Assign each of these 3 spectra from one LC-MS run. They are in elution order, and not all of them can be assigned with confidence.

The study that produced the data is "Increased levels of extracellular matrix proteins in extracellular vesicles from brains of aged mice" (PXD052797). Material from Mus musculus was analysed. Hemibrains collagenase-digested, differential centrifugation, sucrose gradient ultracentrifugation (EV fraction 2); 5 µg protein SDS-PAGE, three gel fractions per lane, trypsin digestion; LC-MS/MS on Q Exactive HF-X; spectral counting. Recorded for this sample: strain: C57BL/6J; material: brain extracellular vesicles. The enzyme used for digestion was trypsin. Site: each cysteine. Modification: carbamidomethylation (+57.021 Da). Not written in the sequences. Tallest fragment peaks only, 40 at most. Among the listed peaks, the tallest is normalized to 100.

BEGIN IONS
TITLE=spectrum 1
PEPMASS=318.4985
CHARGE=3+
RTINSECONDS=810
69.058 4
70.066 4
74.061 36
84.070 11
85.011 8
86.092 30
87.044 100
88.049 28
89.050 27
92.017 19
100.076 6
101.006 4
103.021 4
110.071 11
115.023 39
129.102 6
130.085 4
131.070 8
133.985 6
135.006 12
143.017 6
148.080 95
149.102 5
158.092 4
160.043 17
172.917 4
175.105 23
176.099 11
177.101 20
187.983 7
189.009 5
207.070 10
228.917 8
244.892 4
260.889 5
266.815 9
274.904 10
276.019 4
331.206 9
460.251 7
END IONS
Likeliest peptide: none found

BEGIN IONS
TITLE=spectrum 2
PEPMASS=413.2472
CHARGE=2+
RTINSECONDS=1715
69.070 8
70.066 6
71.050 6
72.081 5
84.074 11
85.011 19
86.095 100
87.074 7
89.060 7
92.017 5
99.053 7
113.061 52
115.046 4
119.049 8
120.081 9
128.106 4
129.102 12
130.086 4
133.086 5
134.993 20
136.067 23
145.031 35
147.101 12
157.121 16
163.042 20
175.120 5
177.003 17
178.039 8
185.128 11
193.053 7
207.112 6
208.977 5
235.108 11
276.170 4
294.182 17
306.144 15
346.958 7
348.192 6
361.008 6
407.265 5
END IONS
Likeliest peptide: no reliable match

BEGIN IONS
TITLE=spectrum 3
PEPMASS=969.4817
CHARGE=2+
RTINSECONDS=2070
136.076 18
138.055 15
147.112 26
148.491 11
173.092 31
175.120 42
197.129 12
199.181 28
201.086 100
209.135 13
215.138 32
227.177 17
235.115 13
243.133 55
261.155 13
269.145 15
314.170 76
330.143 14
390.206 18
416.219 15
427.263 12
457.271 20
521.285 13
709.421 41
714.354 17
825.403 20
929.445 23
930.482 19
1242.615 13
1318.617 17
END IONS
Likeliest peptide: AELLEFLESQQENM(ox)IK
P(correct): 50%
Other candidates: something unlisted 50%
Marked peaks:
147.112 → y1
173.092 → a2
201.086 → b2
314.170 → b3
390.206 → y3-NH3
427.263 → b4
521.285 → y4